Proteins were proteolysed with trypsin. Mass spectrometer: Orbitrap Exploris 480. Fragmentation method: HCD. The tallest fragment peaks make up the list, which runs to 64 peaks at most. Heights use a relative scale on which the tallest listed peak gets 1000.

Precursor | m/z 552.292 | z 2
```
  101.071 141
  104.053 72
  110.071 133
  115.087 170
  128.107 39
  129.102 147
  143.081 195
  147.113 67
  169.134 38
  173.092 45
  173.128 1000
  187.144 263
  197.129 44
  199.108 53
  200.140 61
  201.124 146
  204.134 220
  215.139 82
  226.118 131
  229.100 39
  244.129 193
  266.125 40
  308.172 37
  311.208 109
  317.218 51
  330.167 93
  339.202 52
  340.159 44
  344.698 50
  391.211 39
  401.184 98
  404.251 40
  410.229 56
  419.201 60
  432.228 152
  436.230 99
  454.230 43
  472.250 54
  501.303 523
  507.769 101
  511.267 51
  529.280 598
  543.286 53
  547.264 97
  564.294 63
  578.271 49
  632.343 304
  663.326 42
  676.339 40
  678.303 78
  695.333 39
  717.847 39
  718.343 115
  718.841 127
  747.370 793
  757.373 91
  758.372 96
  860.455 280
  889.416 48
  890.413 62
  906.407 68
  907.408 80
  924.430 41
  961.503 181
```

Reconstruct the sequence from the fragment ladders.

Precursor (2+) at m/z 552.292: neutral mass 1102.569 Da.

y series, reading in from the C-terminus, initial value water plus a proton (19.018):
y1 147.113: +128.095 = K
y2 204.134: +57.021 = G
y3 317.218: +113.084 = L/I
y4 404.251: +87.033 = S
y5 501.303: +97.052 = P
y6 632.343: +131.040 = M
y7 747.370: +115.027 = D
y8 860.455: +113.085 = L/I
y9 961.503: +101.048 = T
What remains between the final y ion and the whole peptide (MH+)? 142.07 = a mass that would fit A + A

Take a proton (1.007) as the start and read the b series from the N-terminus:
b2 143.081: +142.074 = a mass that would fit A + A
b3 244.129: +101.048 = T

Partial sequence: (142.074 Da)TLDMPSLGK. Mass does not tell L from I, so L stands for either.

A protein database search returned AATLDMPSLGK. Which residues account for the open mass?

- AA: calculated 142.074, observed 142.074
The whole peptide comes to 1102.569 Da, against 1102.569 measured.

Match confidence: 99%
Matched peaks: 173.128 = int. SL-CO; 747.370 = y7; 501.303 = y5; 632.343 = y6; 860.455 = y8; 187.144 = int. TL-CO; 204.134 = y2; 143.081 = b2; 244.129 = b3; 961.503 = y9; 115.087 = a2; 129.102 = y1-H2O; 201.124 = int. SL; 226.118 = b3-H2O; 507.769 = y10-H2O 2+; 330.167 = int. TLD; 215.139 = int. TL; 104.053 = Imm-M; 147.113 = y1; 472.250 = y9-H2O 2+; 543.286 = precursor-H2O 2+; 339.202 = b4-H2O; 317.218 = y3; 173.092 = int. AT; 197.129 = int. TL-H2O; 454.230 = b5-H2O; 404.251 = y4; 229.100 = int. MP